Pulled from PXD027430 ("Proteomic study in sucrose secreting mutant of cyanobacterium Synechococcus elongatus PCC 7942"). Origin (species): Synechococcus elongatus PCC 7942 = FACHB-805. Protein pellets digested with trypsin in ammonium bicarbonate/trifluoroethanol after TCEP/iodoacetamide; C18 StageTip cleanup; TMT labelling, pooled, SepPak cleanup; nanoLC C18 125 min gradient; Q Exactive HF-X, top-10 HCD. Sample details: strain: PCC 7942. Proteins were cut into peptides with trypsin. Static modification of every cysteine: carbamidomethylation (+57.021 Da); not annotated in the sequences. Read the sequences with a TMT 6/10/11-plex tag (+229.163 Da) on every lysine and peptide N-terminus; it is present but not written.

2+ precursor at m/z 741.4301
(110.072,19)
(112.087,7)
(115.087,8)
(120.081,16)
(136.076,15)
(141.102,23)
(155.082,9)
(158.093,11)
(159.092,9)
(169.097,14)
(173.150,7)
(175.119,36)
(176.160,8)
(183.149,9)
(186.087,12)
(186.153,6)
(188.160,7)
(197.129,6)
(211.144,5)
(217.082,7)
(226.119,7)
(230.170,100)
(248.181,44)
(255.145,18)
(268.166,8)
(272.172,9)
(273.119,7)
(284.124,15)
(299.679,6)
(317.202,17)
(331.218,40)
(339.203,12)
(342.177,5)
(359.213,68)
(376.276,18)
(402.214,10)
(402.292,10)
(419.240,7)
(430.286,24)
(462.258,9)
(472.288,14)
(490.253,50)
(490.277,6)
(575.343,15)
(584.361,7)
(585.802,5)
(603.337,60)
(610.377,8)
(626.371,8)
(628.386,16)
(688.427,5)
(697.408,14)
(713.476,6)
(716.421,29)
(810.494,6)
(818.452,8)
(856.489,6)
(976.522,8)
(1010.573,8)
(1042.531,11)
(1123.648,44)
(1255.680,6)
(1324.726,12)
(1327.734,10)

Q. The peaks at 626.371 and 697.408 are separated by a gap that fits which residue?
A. It works out to 71.037, which fits alanine (A) (residue mass 71.037).

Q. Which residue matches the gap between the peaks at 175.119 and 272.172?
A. The residue mass of proline (P) is 97.053, which matches the gap of 97.053.

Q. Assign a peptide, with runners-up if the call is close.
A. EPGLAIAEISPR
How sure: 99%

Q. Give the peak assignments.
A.
230.170  whole tag
359.213  b1+
1123.648  b9+
331.218  a1+
175.119  y1+
255.145  y2-NH3+
697.408  b5+
472.288  y4+
339.203  int(PGLA)
158.093  y1-NH3+
272.172  y2+
268.166  int(PGL)
1010.573  b8+
626.371  b4+
112.087  Imm-R-NH3
856.489  y8+
810.494  b6+
342.177  y3-NH3+

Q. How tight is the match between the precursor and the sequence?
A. We calculate m/z 741.4299, so the error is +0.3 ppm.

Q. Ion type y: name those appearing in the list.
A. y1, y2, y4 and y8.